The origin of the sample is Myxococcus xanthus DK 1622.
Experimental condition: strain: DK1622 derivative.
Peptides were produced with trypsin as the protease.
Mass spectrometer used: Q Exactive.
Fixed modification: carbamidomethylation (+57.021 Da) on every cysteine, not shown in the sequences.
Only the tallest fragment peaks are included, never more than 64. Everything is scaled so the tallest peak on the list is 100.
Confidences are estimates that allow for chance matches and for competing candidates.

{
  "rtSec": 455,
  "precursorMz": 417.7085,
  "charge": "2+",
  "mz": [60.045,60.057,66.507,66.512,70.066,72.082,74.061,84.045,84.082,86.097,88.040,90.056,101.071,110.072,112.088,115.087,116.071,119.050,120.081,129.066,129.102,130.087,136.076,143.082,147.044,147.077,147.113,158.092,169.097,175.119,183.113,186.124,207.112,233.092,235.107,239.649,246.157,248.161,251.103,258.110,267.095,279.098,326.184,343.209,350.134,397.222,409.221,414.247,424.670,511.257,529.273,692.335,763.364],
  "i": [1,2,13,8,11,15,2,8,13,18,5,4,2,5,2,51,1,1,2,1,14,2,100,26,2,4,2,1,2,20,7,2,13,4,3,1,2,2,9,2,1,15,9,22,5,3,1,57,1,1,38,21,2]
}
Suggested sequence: AAYDAPAR
Posterior probability: 0.99
Modified residues: none | Molecular formula: C36H55N11O12 | Intensity explained: 74% | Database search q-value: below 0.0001 | Species: Myxococcus xanthus | Observed mass: 833.402 Da | Residues the ladder does not order: none
Interpreted peaks: y1 at 175.12, y2 at 246.16, y3 at 343.21, y4 at 414.25, y5 at 529.27, y6 at 692.34, b2 at 143.08, y1-NH3 at 158.09, y3-NH3 at 326.18, y4-NH3 at 397.22, a2 at 115.09, AP internal at 169.10, AY-CO internal at 207.11, AY internal at 235.11, YD-CO internal at 251.10, YD internal at 279.10, AYD internal at 350.13, imm. P at 70.07, imm. D at 88.04, imm. R-NH3 at 112.09, imm. Y at 136.08